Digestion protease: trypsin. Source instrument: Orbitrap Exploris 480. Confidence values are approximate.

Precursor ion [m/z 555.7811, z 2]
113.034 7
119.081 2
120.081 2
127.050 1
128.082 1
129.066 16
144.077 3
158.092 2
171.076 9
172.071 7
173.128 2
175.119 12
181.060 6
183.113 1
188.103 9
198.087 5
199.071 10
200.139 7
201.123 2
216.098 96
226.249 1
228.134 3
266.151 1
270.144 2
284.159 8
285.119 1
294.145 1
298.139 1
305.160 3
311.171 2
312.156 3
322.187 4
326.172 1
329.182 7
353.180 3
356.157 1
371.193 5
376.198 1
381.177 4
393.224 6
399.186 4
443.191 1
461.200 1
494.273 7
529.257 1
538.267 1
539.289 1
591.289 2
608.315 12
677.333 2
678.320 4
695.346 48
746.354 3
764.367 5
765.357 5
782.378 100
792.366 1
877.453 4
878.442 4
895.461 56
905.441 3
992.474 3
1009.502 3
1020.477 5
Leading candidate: TNLSSNTAFR, 0.99
Elemental formula: C46H75N15O17; Theoretical neutral mass: 1109.5465 Da; Mass error: +1.0 ppm; Order not fixed by the main ion series: none
Peaks accounted for: 175.12 is y1, 322.19 is y2, 393.22 is y3, 494.27 is y4, 608.32 is y5, 695.35 is y6, 782.38 is y7, 895.46 is y8, 1009.50 is y9, 216.10 is b2, 329.18 is b3, 158.09 is y1-NH3, 305.16 is y2-NH3, 376.20 is y3-NH3, 591.29 is y5-NH3, 677.33 is y6-H2O, 678.32 is y6-NH3, 764.37 is y7-H2O, 765.36 is y7-NH3, 877.45 is y8-H2O, 878.44 is y8-NH3, 992.47 is y9-NH3, 198.09 is b2-H2O, 199.07 is b2-NH3, 311.17 is b3-H2O, 312.16 is b3-NH3, 399.19 is b4-NH3, 188.10 is a2, 173.13 is int. LS-CO, 183.11 is int. LS-H2O, 200.14 is int. NL-CO, 201.12 is int. LS, 228.13 is int. NL, 120.08 is immonium F